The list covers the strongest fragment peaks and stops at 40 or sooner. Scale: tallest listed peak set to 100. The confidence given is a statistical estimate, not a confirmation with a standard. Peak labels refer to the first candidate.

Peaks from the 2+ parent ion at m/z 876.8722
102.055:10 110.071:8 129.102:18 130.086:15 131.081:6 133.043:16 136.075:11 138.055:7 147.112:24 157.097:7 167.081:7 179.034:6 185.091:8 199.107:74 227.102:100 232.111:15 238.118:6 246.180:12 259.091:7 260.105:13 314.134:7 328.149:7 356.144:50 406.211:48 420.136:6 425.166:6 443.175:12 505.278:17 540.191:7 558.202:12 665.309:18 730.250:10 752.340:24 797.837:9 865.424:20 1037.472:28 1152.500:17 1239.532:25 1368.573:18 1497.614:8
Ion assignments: y1 = 147.11, y2 = 246.18, y3 = 406.21, y4 = 505.28, y5 = 665.31, y6 = 752.34, y7 = 865.42, y9 = 1037.47, y10 = 1152.50, y11 = 1239.53, y12 = 1368.57, y13 = 1497.61, y14++ = 797.84, y1-H2O = 129.10, y1-NH3 = 130.09, b3-H2O = 238.12, a2 = 131.08, int. SP-CO = 157.10, int. SP-H2O = 167.08, int. SP = 185.09, int. PE-CO = 199.11, int. PE = 227.10, int. C[Carbamidomethyl]V-CO = 232.11, int. EE = 259.09, int. C[Carbamidomethyl]V = 260.11, int. SPE = 314.13, int. PEE = 356.14, int. C[Carbamidomethyl]VC[Carbamidomethyl] = 420.14, int. SPEE = 443.18, int. PEESD = 558.20, Imm-E = 102.06, Imm-C(cam) = 133.04
Ranking: {"ASPEESDGDLSC[Carbamidomethyl]VC[Carbamidomethyl]VK": "confident"}
Modified residues: carbamidomethylation on C12 and carbamidomethylation on C14 | Monoisotopic mass: 1751.7342 Da | Mass error: -2.5 ppm | Share of listed intensity explained: 91% | Bonds covered: 13 of 15

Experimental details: In terms of species, the sample is from Rattus norvegicus. The study defines the protein composition of scent marks deposited by female rats and compares it with voided urine and clitoral gland extracts to identify the tissue origin of scent proteins. Samples come from Brown Norway and Wistar Han laboratory females and from wild-caught females, and were analysed by label-free quantitative proteomics. Recorded for this sample: method: nanoLC-MS/MS, data-dependent acquisition, label-free. The digest was prepared with trypsin.